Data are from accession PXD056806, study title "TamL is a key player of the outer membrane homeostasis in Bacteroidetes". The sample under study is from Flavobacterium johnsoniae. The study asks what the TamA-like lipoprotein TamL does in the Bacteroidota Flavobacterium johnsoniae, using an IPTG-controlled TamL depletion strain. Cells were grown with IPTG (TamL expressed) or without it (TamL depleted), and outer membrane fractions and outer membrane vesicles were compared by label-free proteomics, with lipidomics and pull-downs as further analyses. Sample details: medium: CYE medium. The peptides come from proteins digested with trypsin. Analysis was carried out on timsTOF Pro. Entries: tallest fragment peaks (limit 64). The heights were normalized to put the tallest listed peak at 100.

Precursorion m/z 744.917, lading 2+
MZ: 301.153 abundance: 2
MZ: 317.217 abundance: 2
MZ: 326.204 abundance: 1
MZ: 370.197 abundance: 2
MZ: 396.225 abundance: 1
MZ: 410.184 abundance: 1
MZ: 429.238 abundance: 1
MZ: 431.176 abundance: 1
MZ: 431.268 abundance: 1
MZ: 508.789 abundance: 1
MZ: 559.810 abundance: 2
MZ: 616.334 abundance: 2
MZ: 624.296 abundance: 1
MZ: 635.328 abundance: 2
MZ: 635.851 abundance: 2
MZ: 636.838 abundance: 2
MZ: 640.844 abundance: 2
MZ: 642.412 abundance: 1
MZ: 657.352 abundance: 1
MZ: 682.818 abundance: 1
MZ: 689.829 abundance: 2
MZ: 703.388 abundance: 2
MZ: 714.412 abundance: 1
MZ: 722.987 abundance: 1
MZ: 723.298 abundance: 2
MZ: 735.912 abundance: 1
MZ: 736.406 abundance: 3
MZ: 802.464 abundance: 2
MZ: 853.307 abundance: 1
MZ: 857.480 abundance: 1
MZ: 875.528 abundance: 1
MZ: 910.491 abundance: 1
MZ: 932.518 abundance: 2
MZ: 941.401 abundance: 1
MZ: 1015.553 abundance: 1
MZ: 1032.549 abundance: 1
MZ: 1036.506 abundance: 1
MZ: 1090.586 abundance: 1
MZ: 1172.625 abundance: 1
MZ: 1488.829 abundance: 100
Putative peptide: KTN[+0.9840]LTGAVASIDVAK
How sure: very weak, 25%
Annotation:
m/z 1488.83: precursor
m/z 736.41: precursor-17^2+
m/z 802.46: y8
m/z 317.22: y3
m/z 703.39: y7
m/z 616.33: b6
m/z 429.24: b9^2+
m/z 1172.63: b12
m/z 735.91: precursor-18^2+
m/z 857.48: b9